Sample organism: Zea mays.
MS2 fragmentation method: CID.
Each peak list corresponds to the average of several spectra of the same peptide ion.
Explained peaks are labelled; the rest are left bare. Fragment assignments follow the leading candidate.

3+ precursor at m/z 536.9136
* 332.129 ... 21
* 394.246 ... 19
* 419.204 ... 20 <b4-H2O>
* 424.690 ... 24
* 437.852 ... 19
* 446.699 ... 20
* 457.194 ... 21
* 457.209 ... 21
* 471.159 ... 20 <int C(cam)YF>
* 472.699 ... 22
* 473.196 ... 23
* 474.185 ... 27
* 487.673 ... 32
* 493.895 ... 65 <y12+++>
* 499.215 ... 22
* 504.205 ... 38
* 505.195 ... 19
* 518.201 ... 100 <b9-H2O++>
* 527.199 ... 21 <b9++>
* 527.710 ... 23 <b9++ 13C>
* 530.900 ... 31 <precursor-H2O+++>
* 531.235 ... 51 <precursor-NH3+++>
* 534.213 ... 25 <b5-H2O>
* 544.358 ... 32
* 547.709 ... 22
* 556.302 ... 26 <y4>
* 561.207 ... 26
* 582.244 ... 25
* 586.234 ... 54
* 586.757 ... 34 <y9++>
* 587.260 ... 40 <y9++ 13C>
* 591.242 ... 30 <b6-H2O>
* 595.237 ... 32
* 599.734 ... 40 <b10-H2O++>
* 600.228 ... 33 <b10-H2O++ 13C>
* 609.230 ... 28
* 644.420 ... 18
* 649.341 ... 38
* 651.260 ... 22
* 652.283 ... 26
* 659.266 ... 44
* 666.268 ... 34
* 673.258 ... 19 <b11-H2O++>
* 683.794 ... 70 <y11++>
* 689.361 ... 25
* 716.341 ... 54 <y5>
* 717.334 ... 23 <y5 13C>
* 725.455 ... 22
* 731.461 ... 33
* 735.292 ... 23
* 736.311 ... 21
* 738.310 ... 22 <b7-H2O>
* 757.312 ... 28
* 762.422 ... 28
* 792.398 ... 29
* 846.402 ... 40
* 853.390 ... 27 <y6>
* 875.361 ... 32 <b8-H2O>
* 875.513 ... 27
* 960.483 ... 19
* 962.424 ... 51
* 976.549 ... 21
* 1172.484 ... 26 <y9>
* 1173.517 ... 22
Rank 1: ELGHDGFHC(cam)YFVK
Confidence in the match: fairly high, 90%
Modified residues: carbamidomethylation on C9
Elemental formula: C74H101N19O20S
Calculated mass: 1607.7191 Da
Intensity explained: 43%
Residues the ladder does not order: G3-H4, D5-F7, Y10-K13